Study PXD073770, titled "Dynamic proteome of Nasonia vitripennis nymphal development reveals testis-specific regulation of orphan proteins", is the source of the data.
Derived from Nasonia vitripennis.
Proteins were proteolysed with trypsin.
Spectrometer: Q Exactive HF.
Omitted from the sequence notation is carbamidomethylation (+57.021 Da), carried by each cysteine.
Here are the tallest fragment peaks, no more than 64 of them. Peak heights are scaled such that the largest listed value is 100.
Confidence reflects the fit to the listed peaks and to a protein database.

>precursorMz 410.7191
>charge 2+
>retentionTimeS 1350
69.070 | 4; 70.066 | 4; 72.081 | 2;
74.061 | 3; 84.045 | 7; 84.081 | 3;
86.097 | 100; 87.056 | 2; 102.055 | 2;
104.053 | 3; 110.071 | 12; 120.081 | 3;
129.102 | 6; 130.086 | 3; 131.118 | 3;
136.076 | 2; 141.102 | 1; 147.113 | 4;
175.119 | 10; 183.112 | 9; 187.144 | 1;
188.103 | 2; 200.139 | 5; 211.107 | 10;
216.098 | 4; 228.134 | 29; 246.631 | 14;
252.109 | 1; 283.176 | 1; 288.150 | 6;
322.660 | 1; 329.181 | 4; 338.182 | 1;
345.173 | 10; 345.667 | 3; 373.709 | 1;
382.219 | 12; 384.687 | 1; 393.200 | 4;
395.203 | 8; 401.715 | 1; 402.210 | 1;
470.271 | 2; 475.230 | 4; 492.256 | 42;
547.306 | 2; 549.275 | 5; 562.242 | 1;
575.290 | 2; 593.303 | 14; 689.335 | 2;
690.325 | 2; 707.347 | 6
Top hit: INTPGYR
ID confidence: 0.99
Also possible: none in contention
Mods: none
Molecular formula: C36H57N11O11
Explained intensity: 75%
Bond coverage: 6 of 6
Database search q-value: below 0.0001
Organism: Nasonia vitripennis
Neutral mass: 819.424 Da
Order taken from the database: none
Identified fragments: 175.119 (y1) | 338.182 (y2) | 395.203 (y3) | 492.256 (y4) | 246.631 (y4^2) | 593.303 (y5) | 707.347 (y6) | 228.134 (b2) | 329.181 (b3) | 475.230 (y4-NH3) | 575.290 (y5-H2O) | 288.150 (y5-H2O^2) | 689.335 (y6-H2O) | 690.325 (y6-NH3) | 345.173 (y6-H2O^2) | 345.667 (y6-NH3^2) | 211.107 (b2-NH3) | 200.139 (a2) | 401.715 (precursor-H2O^2) | 188.103 (internal NT-CO) | 216.098 (internal NT) | 70.066 (imm P) | 74.061 (imm T) | 86.097 (imm L/I) | 87.056 (imm N) | 136.076 (imm Y)